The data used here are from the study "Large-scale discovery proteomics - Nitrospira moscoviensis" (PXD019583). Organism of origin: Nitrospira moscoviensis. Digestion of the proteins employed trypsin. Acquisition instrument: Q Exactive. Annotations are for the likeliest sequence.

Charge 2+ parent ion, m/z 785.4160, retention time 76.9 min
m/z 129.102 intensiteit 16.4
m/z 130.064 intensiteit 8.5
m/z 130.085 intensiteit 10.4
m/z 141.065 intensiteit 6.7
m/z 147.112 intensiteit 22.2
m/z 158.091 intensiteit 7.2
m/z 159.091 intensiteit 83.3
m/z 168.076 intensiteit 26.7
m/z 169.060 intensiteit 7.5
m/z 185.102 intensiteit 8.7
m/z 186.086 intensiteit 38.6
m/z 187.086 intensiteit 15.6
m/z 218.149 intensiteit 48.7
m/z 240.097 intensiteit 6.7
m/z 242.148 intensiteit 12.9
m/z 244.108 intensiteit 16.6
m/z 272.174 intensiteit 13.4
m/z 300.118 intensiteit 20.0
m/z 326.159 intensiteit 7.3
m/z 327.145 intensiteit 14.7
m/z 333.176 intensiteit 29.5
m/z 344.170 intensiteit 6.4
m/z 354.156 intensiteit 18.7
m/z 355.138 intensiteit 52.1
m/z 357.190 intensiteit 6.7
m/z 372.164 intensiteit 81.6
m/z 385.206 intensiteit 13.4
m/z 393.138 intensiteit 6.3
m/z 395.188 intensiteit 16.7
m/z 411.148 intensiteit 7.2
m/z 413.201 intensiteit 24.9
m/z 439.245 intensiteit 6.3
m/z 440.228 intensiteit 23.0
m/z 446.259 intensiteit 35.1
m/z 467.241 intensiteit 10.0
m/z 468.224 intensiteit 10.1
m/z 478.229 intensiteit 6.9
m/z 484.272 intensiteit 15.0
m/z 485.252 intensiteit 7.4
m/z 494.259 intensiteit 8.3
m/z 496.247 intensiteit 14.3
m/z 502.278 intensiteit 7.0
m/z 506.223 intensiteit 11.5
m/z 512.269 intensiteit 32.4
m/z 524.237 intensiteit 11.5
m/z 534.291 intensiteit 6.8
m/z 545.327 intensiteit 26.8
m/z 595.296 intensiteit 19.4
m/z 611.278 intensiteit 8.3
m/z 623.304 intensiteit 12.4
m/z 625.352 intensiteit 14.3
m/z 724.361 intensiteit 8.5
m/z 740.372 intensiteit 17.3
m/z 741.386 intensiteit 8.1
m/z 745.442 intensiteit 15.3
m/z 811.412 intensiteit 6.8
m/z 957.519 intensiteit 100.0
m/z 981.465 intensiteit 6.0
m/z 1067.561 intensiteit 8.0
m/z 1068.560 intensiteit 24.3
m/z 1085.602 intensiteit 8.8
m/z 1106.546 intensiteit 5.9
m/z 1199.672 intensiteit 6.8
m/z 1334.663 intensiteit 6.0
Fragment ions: 147.11 = y1 +K; 218.15 = y2 +A; 333.18 = y3 +D; 446.26 = y4 +I; 545.33 = y5 +V; 745.44 = y7 +SI; 957.52 = y9 +PD; 186.09 = b2 +QG; 372.16 = b3 +W; 485.25 = b4 +L; 129.10 = y1-H2O; 130.09 = y1-NH3; 1067.56 = y10-H2O; 1068.56 = y10-NH3; 534.29 = y10-H2O++; 168.08 = b2-H2O; 169.06 = b2-NH3; 354.16 = b3-H2O; 355.14 = b3-NH3; 467.24 = b4-H2O; 468.22 = b4-NH3; 595.30 = b5-H2O; 1334.66 = b12-H2O; 158.09 = a2; 344.17 = a3; 242.15 = internal LQ; 244.11 = internal GW; 300.12 = internal PDS; 357.19 = internal GWL; 413.20 = internal PDSI; 512.27 = internal PDSIV; 625.35 = internal PDSIVI; 159.09 = imm. W
Proposed peptide: QGWLQPDSIVIDAK
Confidence: 0.99
PTMs: none
Theoretical neutral mass: 1568.8199 Da
Mass error: -1.5 ppm
Intensity explained: 73%
Bond coverage: 10 of 13
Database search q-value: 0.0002
Source protein: N-acetyl-gamma-glutamyl-phosphate reductase (argC, A0A0K2GB54)
Position in protein: 167-180
Neutral mass: 1568.817 Da
Residues the ladder does not order: Q1-G2, P6-D7, S8-I9